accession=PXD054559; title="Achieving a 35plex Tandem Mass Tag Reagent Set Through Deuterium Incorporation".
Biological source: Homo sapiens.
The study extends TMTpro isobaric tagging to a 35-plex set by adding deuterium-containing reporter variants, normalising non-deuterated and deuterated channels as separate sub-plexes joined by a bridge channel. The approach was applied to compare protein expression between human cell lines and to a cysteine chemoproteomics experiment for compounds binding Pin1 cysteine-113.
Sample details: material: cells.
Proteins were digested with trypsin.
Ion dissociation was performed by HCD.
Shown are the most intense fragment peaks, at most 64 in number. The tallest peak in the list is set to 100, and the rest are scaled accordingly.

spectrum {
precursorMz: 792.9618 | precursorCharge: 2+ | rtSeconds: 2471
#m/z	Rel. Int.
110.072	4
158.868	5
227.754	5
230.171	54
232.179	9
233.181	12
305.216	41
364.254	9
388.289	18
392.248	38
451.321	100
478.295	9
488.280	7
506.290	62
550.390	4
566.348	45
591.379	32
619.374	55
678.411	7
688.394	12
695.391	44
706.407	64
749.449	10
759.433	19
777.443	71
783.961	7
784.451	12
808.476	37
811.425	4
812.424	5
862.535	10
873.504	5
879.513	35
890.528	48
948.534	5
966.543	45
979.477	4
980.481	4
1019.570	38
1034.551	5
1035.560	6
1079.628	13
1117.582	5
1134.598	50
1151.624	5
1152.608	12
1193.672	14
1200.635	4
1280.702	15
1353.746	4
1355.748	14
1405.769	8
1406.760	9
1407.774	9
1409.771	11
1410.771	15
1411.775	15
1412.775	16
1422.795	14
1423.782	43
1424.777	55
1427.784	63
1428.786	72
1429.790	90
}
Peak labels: 451.32 y1; 566.35 y2; 695.39 y3; 808.48 y4; 879.51 y5; 966.54 y6; 1079.63 y7; 1193.67 y8; 392.25 b1; 506.29 b2; 619.37 b3; 706.41 b4; 777.44 b5; 890.53 b6; 1019.57 b7; 1134.60 b8; 948.53 y6-H2O; 488.28 b2-H2O; 688.39 b4-H2O; 759.43 b5-H2O; 873.50 b6-NH3; 1117.58 b8-NH3; 364.25 a1; 478.30 a2; 591.38 a3; 678.41 a4; 749.45 a5; 862.54 a6; 783.96 parent-H2O 2+; 784.45 parent-NH3 2+; 305.22 intact tag
Call: (+304.21)-SNLSALEDK(+304.21)
Conf.: 99%
Mods: a TMTpro tag on the N-terminus and a TMTpro tag on K9
Chemical formula: C56[13C]14H119N13[15N]4O23
Monoisotopic mass: 1583.9016 Da
Precursor mass error: +4.7 ppm
Explained intensity: 61%
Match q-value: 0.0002
Organism: Homo sapiens
Stretches of unproven order: none